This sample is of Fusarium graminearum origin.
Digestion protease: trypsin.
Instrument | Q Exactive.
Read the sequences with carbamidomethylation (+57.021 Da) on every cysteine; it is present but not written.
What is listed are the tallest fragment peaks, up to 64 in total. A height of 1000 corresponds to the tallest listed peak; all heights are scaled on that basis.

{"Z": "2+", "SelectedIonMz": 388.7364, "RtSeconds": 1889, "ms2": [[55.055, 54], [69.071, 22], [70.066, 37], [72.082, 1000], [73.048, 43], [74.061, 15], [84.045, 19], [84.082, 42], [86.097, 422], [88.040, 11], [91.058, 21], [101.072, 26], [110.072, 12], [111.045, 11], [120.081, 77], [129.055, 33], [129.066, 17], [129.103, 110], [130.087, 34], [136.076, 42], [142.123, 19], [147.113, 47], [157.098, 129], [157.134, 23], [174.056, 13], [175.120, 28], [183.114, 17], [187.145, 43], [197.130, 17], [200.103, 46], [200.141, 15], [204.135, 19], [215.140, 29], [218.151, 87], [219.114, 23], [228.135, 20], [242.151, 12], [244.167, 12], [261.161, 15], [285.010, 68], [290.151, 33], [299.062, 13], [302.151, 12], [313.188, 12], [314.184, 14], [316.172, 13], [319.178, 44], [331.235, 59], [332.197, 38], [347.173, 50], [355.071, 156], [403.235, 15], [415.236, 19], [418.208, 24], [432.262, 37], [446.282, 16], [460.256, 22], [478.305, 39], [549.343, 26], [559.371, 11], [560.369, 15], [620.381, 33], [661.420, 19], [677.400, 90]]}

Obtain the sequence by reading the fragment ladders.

The precursor, m/z 388.7364 with charge state 2+, has neutral mass 775.458 Da.

y-ion ladder, read starting at the C-terminus, from H2O plus a proton (19.018):
y1 147.113: +128.095 = K
y2 218.151: +71.038 = A
y3 331.235: +113.084 = L/I
y4 478.305: +147.070 = F
y5 549.343: +71.038 = A
y6 620.381: +71.038 = A
y7 677.400: +57.019 = G
End of the y ladder to MH+: 99.07 = V

b ions: N-terminus first, starting mass one proton (1.007):
b 157.098: +156.091 = a gap that fits R, or G + V (order open)
b 228.135: +71.037 = A

We match the spectrum to VGAAFLAK, calculated mass 775.459 Da. The masses do not tell L from I, so that choice is not read from the ladders.

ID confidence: secure, 99%
Marked peaks: 72.082: immonium V, 84.082: immonium K-NH3, 86.097: immonium L/I, 101.072: int GA-CO, 120.081: immonium F, 129.066: int GA, 129.103: a2, 130.087: y1-NH3, 147.113: y1, 157.098: b2, 200.103: int GAA, 200.141: a3, 218.151: y2, 219.114: int AF, 228.135: b3, 261.161: int FL, 290.151: int AAF, 331.235: y3, 332.197: int AFL, 347.173: int GAAF, 403.235: int AAFL, 478.305: y4, 549.343: y5, 620.381: y6, 677.400: y7